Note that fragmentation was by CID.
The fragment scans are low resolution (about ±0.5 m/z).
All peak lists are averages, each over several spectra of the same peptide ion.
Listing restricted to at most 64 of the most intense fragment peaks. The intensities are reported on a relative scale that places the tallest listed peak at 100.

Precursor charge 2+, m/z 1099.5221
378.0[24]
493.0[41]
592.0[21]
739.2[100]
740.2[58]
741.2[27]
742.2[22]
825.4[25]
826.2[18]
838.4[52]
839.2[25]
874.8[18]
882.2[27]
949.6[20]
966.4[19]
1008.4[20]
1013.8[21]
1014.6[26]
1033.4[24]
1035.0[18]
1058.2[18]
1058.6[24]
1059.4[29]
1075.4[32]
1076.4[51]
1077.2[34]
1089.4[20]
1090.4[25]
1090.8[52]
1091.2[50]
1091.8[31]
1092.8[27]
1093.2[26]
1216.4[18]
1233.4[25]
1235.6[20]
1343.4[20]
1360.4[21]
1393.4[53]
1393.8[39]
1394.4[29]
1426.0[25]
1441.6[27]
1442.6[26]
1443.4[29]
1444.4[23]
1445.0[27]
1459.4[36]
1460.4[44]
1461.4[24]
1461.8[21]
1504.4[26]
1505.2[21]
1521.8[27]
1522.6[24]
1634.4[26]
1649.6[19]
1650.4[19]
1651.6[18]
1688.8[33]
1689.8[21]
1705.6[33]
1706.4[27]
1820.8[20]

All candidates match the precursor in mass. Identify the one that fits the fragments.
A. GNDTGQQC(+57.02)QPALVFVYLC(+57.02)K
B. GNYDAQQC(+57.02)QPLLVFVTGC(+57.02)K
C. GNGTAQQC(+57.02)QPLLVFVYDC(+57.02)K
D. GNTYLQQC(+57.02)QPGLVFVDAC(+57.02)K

Result: D, GNTYLQQC(+57.02)QPGLVFVDAC(+57.02)K.

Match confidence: firm, 99%
Identified fragments: 378.0 (y3 +AC(+57.02)K) | 493.0 (y4 +D) | 592.0 (y5 +V) | 739.2 (y6 +F) | 838.4 (y7 +V) | 1008.4 (y9 +GL) | 1233.4 (y11 +QP) | 1393.4 (y12 +C(+57.02)) | 1649.6 (y14 +QQ) | 825.4 (y14++) | 1013.8 (y17++ +TYL) | 1093.2 (b9) | 1360.4 (b12 +PGL) | 1459.4 (b13 +V) | 1705.6 (b15 +FV) | 1820.8 (b16 +D) | 1216.4 (y11-NH3) | 1075.4 (b9-H2O) | 1343.4 (b12-NH3) | 1441.6 (b13-H2O) | 1090.8 (precursor-H2O++) | 1091.2 (precursor-NH3++) | 740.2 (y6 isotope) | 1442.6 (b13-H2O isotope) | 1650.4 (y14 isotope) | 1706.4 (b15 isotope)